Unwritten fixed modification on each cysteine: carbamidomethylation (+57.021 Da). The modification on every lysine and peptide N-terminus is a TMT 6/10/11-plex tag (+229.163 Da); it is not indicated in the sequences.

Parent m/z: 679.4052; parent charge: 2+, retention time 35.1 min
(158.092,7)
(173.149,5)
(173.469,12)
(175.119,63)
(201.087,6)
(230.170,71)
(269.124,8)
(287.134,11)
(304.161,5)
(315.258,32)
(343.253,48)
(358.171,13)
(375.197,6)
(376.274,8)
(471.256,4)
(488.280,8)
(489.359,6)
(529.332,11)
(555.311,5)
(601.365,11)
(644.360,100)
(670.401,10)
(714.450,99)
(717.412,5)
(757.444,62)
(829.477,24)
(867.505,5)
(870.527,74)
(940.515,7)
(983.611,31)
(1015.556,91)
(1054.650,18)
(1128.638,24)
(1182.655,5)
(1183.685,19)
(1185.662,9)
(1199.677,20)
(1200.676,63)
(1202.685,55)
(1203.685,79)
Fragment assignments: y1-NH3 at 158.092; y1 at 175.119; internal AE at 201.087; whole tag at 230.170; y2-NH3 at 287.134; y2 at 304.161; a1 at 315.258; b1 at 343.253; y3-NH3 at 358.171; y3 at 375.197; y4-NH3 at 471.256; y4 at 488.280; b2 at 529.332; y5 at 601.365; b3 at 644.360; p-H2O++ at 670.401; y6 at 714.450; b4 at 757.444; y7 at 829.477; b5 at 870.527; b6 at 983.611; y8 at 1015.556; b7 at 1054.650; b8 at 1183.685
Assignment: IWDILLAER, 99%
Formula: C61[13C]4H105N14[15N]O16
Monoisotopic mass: 1356.7968 Da
Matched intensity: 72%
Cleavages seen: 8 of 8
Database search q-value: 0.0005
Protein match: ABC transporter domain-containing protein (CTHT_0043490, G0S8U8)
Residues: 641-649
Precursor neutral mass: 1356.796 Da
Order taken from the database: none

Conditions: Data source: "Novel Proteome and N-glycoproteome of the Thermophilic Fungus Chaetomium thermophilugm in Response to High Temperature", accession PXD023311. The sample is from Thermochaetoides thermophila. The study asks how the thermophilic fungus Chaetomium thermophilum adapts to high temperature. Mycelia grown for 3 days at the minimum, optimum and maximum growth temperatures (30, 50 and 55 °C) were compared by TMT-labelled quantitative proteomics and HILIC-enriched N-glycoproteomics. Recorded for this sample: strain: CGMCC 3.17990; material: mycelium; medium: CCM medium; time: 3 days growth; temperature: 30, 50 and 55 °C mixed in one TMT set; fraction: 16. The sample was digested using trypsin. The fragmentation method was HCD, and the measurements were made on Q Exactive Plus.